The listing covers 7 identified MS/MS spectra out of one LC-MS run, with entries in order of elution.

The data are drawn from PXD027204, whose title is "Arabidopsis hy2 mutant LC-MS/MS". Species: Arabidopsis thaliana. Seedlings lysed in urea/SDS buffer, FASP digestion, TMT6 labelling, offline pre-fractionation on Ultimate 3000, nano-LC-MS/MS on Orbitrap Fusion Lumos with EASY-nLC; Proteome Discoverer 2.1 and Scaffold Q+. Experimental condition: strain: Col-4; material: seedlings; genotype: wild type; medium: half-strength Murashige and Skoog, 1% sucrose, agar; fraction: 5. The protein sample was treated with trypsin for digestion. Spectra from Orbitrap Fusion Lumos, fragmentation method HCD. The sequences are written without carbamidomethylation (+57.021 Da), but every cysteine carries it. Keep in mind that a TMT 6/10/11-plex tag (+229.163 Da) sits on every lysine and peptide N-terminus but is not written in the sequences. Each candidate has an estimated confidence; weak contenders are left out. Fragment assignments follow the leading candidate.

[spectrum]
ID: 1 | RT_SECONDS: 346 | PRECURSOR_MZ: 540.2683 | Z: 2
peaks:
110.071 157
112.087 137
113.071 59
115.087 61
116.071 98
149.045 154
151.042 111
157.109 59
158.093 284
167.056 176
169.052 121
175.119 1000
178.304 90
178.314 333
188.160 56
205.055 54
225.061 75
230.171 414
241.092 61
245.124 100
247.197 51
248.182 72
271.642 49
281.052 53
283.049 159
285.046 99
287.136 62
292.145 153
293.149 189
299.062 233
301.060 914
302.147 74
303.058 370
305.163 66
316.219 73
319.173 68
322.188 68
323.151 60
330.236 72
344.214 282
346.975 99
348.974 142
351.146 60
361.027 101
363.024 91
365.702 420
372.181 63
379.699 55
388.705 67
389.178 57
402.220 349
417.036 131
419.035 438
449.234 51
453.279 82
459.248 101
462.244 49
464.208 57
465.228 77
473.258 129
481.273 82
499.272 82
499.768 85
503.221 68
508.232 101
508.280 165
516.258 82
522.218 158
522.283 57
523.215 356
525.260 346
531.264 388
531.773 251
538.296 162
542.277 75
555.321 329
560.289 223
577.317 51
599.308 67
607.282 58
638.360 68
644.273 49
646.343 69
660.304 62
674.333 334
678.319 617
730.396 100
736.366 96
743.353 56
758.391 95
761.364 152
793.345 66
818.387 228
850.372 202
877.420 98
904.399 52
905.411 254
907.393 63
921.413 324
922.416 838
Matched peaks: y1 +R 175.12, y3 +GS 319.17, y6 +SNS 607.28, y7 +A 678.32, y8 +D 793.35, b2 +GD 402.22, b3 +A 473.26, b4 +S 560.29, b5 +N 674.33, b6 +S 761.36, b7 +G 818.39, b8 +S 905.41, y1-H2O 157.11, y1-NH3 158.09, y2-NH3 245.12, y3-NH3 302.15, y4-NH3 389.18, y5-NH3 503.22, y7-H2O 660.30, b4-H2O 542.28, b6-H2O 743.35, a8 877.42, precursor-H2O++ 531.26, imm R-NH3 112.09, cleaved tag 230.17
Proposed peptides:
* GDASNSGSR: 99%
Monoisotopic mass: 1078.5206 Da

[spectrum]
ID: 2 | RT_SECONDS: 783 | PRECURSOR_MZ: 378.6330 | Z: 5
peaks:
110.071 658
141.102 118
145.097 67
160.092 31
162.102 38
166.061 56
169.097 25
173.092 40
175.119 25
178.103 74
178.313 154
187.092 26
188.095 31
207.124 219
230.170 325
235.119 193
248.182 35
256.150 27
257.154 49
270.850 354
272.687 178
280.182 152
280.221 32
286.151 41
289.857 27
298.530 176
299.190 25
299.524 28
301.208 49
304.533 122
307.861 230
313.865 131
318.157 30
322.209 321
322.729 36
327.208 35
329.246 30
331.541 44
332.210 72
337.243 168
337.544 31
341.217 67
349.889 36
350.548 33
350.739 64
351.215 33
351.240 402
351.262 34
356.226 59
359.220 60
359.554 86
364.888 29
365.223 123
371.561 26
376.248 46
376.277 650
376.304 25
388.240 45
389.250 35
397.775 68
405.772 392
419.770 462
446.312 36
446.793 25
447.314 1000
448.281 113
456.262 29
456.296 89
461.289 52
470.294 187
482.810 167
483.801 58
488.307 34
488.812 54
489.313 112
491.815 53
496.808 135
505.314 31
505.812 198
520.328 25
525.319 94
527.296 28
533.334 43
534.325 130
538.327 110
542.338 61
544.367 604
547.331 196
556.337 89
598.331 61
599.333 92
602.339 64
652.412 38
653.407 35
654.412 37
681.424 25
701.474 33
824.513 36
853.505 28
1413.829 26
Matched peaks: y1 +K 376.28, y2 +A 447.31, y3 +P 544.37, y3++ 272.69, y4 +H 681.42, y4++ 341.22, b2++ +KG 322.73, b3 +G 701.47, b3++ 351.24, b4++ +H 419.77, b4+++ 280.18, b5++ +T 470.29, b5+++ 313.87, b6++ +A 505.81, b6+++ 337.54, b7++ +T 556.34, b5-H2O++ 461.29, b6-H2O++ 496.81, b7-H2O++ 547.33, int. PA-CO 141.10, int. TA-CO 145.10, int. PA 169.10, int. TA 173.09, int. PH-CO 207.12, int. PH 235.12, imm H 110.07, cleaved tag 230.17
Proposed peptides:
* KGGHTATPHPAK: 99%
Monoisotopic mass: 1888.1252 Da

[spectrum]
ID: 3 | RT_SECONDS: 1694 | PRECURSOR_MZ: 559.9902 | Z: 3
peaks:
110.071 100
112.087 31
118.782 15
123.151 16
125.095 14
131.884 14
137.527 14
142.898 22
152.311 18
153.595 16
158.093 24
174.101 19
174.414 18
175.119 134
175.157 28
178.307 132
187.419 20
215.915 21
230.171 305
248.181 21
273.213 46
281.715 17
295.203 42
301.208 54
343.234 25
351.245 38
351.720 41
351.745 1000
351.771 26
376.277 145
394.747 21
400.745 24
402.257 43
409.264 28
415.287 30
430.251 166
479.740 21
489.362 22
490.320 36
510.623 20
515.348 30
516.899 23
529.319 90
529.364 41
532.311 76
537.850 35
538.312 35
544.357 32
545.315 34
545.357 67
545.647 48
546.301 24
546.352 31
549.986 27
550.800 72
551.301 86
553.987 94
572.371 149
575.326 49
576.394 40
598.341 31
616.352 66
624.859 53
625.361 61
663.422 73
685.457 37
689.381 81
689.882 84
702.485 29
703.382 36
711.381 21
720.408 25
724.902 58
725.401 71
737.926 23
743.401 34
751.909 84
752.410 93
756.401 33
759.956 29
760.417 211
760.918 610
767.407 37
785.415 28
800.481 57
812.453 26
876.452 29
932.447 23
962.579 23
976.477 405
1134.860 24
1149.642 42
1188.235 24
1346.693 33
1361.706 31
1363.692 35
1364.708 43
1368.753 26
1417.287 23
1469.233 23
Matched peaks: y1 +R 175.12, y3++ +GK 295.20, y4 +I 702.49, y4++ 351.75, y9 1149.64, y9++ 575.33, y10++ +V 624.86, y11++ +E 689.38, b1 +A 301.21, b2 +E 430.25, b3 +V 529.32, b4 +S 616.35, b5 +S 703.38, b8 +GTD 976.48, y1-NH3 158.09, y2-NH3 515.35, y3-NH3 572.37, y4-NH3 685.46, y4-NH3++ 343.23, y5-NH3 800.48, y5-NH3++ 400.75, b4-H2O 598.34, a1 273.21, a2 402.26, precursor-H2O+++ 553.99, int. GK 415.29, imm R-NH3 112.09, cleaved tag 230.17, y10++ iso1 625.36, y11++ iso1 689.88
Proposed peptides:
* AEVSSGTDIGKR: 99%
Monoisotopic mass: 1676.9463 Da

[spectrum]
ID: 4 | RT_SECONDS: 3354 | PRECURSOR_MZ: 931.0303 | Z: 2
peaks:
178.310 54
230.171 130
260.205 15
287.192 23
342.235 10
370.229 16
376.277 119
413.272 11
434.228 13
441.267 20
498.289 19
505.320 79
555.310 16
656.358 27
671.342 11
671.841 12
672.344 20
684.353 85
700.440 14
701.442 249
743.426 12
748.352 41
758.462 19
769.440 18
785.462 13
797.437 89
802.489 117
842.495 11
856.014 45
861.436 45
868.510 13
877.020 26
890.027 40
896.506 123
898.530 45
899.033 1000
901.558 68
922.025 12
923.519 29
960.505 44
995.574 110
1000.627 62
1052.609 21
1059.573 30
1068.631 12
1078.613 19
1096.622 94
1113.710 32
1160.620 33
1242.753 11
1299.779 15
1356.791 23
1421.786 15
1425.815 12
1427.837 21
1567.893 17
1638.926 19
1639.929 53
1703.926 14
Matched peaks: y1 +K 376.28, y2 +E 505.32, y4 +PV 701.44, y5 +T 802.49, y6 +V 901.56, y7 +V 1000.63, y8 +I 1113.71, y9 +E 1242.75, y10 +G 1299.78, y11 +G 1356.79, y12 +A 1427.84, b1 +G 287.19, b2 +M[Oxidation] 434.23, b6 748.35, b7 +I 861.44, b8 +V 960.51, b9 +V 1059.57, b10 +T 1160.62, y5-NH3 785.46, b2-CH4SO 370.23, b3-CH4SO 441.27, b4-CH4SO 498.29, b5-CH4SO 555.31, b6-CH4SO 684.35, b7-CH4SO 797.44, b8-CH4SO 896.51, b9-CH4SO 995.57, b10-CH4SO 1096.62, b13-CH4SO 1421.79, precursor-CH4SO++ 899.03, precursor-H2O++ 922.03, cleaved tag 230.17
Proposed peptides:
* GM[Oxidation]AGGEIVVTPVEK: 99%
Monoisotopic mass: 1860.0432 Da

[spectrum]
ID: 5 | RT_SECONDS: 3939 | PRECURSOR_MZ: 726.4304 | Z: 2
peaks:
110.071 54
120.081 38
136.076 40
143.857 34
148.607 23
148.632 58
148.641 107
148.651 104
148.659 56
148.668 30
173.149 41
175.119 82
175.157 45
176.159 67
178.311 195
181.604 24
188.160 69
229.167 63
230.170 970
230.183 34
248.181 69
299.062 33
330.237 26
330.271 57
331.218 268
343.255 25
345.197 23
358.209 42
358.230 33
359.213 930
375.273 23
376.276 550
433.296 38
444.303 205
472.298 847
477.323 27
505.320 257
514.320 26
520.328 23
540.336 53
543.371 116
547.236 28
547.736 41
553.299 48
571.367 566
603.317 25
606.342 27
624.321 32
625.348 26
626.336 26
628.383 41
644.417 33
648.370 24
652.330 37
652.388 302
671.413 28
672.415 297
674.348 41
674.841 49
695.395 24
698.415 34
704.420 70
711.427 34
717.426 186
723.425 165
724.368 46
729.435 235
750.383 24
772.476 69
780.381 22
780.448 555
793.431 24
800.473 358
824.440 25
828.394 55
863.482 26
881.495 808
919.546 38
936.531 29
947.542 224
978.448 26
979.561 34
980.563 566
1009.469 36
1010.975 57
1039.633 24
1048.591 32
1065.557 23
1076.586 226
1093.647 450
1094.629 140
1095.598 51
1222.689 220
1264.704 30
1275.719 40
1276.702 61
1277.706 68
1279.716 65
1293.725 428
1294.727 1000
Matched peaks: y1 +K 376.28, y2 +E 505.32, y3 +F 652.39, y4 +A 723.43, y5 +G 780.45, y6 +T 881.50, y7 +V 980.56, y8 +I 1093.65, b1 +E 359.21, b2 +I 472.30, b3 +V 571.37, b4 +T 672.42, b5 +G 729.44, b6 +A 800.47, b7 +F 947.54, b8 +E 1076.59, y6-H2O 863.48, b5-H2O 711.43, a1 331.22, a2 444.30, a3 543.37, a4 644.42, a6 772.48, a7 919.55, a8 1048.59, precursor-H2O++ 717.43, imm F 120.08, cleaved tag 230.17
Proposed peptides:
* EIVTGAFEK: 99%
Monoisotopic mass: 1450.8437 Da

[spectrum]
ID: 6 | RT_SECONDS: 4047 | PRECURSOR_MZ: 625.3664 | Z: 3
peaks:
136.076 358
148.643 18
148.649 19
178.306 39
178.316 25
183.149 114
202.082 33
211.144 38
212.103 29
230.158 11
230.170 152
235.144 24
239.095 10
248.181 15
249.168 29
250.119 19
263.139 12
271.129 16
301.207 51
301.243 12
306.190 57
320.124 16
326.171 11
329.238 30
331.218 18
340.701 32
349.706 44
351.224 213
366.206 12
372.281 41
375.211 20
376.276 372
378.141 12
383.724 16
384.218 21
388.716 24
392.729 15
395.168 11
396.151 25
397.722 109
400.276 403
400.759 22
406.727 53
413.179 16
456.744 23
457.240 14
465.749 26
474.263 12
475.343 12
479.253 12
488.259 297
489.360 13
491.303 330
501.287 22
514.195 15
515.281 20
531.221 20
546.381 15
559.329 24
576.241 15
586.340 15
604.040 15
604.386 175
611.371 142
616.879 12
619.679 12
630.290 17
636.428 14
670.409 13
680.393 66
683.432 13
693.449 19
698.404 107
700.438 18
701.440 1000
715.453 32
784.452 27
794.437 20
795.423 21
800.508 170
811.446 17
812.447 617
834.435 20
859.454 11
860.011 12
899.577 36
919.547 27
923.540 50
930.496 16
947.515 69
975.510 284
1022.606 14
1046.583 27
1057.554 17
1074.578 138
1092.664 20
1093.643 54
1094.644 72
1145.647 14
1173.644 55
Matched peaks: y1 +K 376.28, y2 +D 491.30, y3 +I 604.39, y4 +P 701.44, y4++ 351.22, y5 +V 800.51, y5++ 400.76, y6 +V 899.58, b1 +A 301.21, b2 +V 400.28, b4 +PN 611.37, b5 +S 698.40, b6 +N 812.45, b7 +Y 975.51, b8 +V 1074.58, b9 +V 1173.64, y4-H2O 683.43, b5-H2O 680.39, b6-H2O 794.44, b6-NH3 795.42, b8-NH3 1057.55, a2 372.28, a5 670.41, a6 784.45, a7 947.52, a8 1046.58, a9 1145.65, int. PI-CO 183.15, int. NS 202.08, int. PI 211.14, int. PN 212.10, int. YV-CO 235.14, int. YV 263.14, int. PID 326.17, int. PNSN 413.18, int. PNSNY 576.24, imm Y 136.08, cleaved tag 230.17
Proposed peptides:
* AVPNSNYVVPIDK: 99%
Monoisotopic mass: 1873.0715 Da

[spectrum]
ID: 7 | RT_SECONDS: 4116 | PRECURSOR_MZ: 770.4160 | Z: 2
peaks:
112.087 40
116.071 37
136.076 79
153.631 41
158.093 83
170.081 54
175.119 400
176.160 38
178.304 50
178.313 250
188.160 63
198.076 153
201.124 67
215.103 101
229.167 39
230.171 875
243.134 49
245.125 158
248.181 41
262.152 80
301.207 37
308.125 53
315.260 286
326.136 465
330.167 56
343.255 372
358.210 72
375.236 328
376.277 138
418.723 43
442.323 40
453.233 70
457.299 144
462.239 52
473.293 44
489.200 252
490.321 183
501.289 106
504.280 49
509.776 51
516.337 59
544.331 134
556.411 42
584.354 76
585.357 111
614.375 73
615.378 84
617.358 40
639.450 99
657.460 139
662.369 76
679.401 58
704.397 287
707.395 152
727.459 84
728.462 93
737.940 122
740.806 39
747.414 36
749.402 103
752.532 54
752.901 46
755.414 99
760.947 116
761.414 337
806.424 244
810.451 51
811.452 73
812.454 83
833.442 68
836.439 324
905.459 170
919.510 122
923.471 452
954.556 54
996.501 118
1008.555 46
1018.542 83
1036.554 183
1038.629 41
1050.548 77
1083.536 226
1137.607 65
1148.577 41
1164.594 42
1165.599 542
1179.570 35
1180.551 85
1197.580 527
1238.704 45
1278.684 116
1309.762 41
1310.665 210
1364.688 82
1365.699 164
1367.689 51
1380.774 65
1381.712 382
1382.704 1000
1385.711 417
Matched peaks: y1 +R 175.12, y2 +S 262.15, y3 +L 375.24, y4 +E 504.28, y5 +L 617.36, y6 +S 704.40, y7 +E 833.44, y8 +Y 996.50, y9 +S 1083.54, y10 +N 1197.58, b1 +L 343.26, b2 +N 457.30, b3 +S 544.33, b4 +Y 707.40, b5 +E 836.44, b6 +S 923.47, b7 +L 1036.55, b8 +E 1165.60, b9 +L 1278.68, y1-NH3 158.09, y2-NH3 245.13, y3-NH3 358.21, y10-H2O 1179.57, y10-NH3 1180.55, b6-H2O 905.46, b7-H2O 1018.54, b8-NH3 1148.58, a1 315.26, a3 516.34, a4 679.40, a7 1008.56, a8 1137.61, precursor-H2O++ 761.41, int. SL 201.12, int. LE 243.13, int. ESL 330.17, imm R-NH3 112.09, imm Y 136.08, cleaved tag 230.17
Proposed peptides:
* LNSYESLELSR: 99%
Monoisotopic mass: 1538.8143 Da
Looks chimeric with: AAELLPEPALQR [z=2] - b3 501.29, y5 584.35, b4 614.38, b5 727.46, y7 810.45